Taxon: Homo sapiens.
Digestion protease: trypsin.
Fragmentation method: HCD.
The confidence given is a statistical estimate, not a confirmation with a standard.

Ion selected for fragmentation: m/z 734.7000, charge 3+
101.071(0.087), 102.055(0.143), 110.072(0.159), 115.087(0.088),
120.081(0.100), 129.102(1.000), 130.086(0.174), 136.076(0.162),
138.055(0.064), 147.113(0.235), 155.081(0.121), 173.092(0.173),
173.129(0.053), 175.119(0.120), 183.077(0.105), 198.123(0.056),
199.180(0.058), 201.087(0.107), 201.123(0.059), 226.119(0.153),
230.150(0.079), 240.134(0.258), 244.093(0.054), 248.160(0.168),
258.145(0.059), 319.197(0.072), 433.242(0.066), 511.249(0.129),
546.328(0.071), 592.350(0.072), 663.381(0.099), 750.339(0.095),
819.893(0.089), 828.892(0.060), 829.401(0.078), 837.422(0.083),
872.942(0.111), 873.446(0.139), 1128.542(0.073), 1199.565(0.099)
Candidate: EAEKAAQTAERLDQDINATK
Confidence: 90%
Modified residues: none
Calculated monoisotopic mass: 2201.0924 Da
Matched intensity: 61%
From protein: Cdc42-interacting protein 4 (TRIP10, Q15642)
Organism: Homo sapiens
Precursor neutral mass: 2201.078 Da
Order not fixed by the main ion series: E1-A2, E3-K4, A6-T8, A9-D15
Annotated peaks:
101.071(0.087) immonium Q, 102.055(0.143) a1, 110.072(0.159) ?, 115.087(0.088) ?,
120.081(0.100) ?, 129.102(1.000) y1-H2O, 130.086(0.174) y1-NH3, 136.076(0.162) ?,
138.055(0.064) ?, 147.113(0.235) y1, 155.081(0.121) ?, 173.092(0.173) a2,
173.129(0.053) ?, 175.119(0.120) ?, 183.077(0.105) b2-H2O, 198.123(0.056) ?,
199.180(0.058) ?, 201.087(0.107) b2, 201.123(0.059) ?, 226.119(0.153) ?,
230.150(0.079) y2-H2O, 240.134(0.258) ?, 244.093(0.054) ?, 248.160(0.168) y2,
258.145(0.059) ?, 319.197(0.072) y3, 433.242(0.066) y4, 511.249(0.129) b5-H2O,
546.328(0.071) y5, 592.350(0.072) ?, 663.381(0.099) ?, 750.339(0.095) ?,
819.893(0.089) b15-H2O++, 828.892(0.060) b15++, 829.401(0.078) b8, 837.422(0.083) y15++,
872.942(0.111) y16++, 873.446(0.139) y16++ M+1, 1128.542(0.073) ?, 1199.565(0.099) ?